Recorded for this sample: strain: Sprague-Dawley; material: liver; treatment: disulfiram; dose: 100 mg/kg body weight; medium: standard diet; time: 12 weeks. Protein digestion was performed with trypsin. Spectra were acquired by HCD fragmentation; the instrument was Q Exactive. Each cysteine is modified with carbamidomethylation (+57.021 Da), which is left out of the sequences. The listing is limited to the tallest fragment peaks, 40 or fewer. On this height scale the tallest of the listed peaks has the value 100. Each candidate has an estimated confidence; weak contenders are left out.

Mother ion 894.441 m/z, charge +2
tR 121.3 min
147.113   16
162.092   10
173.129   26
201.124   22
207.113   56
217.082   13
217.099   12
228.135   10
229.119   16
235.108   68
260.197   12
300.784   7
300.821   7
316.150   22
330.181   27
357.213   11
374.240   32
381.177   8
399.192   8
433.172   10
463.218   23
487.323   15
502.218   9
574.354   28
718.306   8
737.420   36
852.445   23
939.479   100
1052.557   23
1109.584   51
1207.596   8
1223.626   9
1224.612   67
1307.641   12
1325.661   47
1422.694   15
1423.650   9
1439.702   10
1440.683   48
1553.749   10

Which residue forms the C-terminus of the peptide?
Lysine (K)

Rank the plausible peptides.
FSIDTN[Deamidated]GISDYSLNIK [high, 98%]

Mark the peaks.
147.113  y(1)
260.197  y(2)
374.240  y(3)
487.323  y(4)
574.354  y(5)
737.420  y(6)
852.445  y(7)
939.479  y(8)
1052.557  y(9)
1109.584  y(10)
1224.612  y(11)
1325.661  y(12)
1440.683  y(13)
235.108  b(2)
463.218  b(4)
357.213  y(3)-NH3
1307.641  y(12)-H2O
1423.650  y(13)-NH3
217.099  b(2)-H2O
330.181  b(3)-H2O
718.306  b(7)-H2O
207.113  a(2)
173.129  int(SI-CO)
201.124  int(SI)
217.082  int(DT)
228.135  int(LN)
229.119  int(ID)
316.150  int(SID)